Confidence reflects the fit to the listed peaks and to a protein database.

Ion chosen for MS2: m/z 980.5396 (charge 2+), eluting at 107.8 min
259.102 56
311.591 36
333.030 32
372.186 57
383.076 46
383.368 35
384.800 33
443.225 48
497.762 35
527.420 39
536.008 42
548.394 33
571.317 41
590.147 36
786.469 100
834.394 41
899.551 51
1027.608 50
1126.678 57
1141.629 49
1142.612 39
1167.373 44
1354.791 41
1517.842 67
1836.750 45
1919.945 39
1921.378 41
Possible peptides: {"(cam)-SNLAYDIVQLPTGLTGIK": 0.35, "none of these": 0.65}
What each peak is:
m/z 786.47: y8
m/z 1517.84: y14
m/z 372.19: b3
m/z 1126.68: y11
m/z 259.10: b2
m/z 899.55: y9
m/z 1027.61: y10
m/z 443.23: b4
m/z 834.39: b7
m/z 1354.79: y13

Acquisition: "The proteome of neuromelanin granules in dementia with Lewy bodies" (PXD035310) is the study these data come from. This sample is of Homo sapiens origin. Proteolysis was carried out with trypsin. Instrument: Orbitrap Fusion Lumos, HCD.